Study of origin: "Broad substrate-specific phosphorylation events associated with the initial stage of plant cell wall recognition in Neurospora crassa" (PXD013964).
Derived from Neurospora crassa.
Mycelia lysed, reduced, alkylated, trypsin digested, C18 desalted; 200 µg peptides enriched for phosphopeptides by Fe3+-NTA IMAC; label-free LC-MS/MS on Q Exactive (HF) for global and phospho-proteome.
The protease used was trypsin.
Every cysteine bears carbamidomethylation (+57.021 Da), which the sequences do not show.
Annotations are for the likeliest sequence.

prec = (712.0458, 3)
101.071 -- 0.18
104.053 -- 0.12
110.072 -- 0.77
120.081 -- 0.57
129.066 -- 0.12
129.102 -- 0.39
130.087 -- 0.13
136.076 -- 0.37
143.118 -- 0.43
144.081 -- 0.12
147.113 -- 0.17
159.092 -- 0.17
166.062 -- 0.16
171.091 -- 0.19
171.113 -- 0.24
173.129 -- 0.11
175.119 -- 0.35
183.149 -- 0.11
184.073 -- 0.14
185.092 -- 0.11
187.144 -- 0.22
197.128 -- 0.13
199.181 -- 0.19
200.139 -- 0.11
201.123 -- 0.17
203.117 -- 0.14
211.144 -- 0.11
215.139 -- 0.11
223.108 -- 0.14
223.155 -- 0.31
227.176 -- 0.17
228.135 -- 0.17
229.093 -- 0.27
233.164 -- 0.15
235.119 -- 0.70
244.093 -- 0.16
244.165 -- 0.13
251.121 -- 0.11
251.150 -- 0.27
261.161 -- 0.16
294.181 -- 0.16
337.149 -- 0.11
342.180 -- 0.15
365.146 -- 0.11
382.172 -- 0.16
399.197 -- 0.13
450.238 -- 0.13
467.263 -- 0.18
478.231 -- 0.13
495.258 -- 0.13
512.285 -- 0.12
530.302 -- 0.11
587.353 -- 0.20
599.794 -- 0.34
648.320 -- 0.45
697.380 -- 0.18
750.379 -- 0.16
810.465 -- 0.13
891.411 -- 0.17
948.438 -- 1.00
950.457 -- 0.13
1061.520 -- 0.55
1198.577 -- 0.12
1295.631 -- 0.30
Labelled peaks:
mz,ion
101.071,immonium Q
110.072,immonium H
143.118,a2
171.113,b2
175.119,y1
228.135,internal IGG
382.172,b4-17
399.197,b4
495.258,b5-17
512.285,b5
599.794,y11^2
648.320,y12^2
891.411,y8
948.438,y9
1061.520,y10
1198.577,y11
1295.631,y12
Candidate: GLNNIILTPHIGGSTEE(me)AQR
ID confidence: 0.20
Next best: GLNNIILTPHIGGSTE(me)EAQR (prob. 0.20)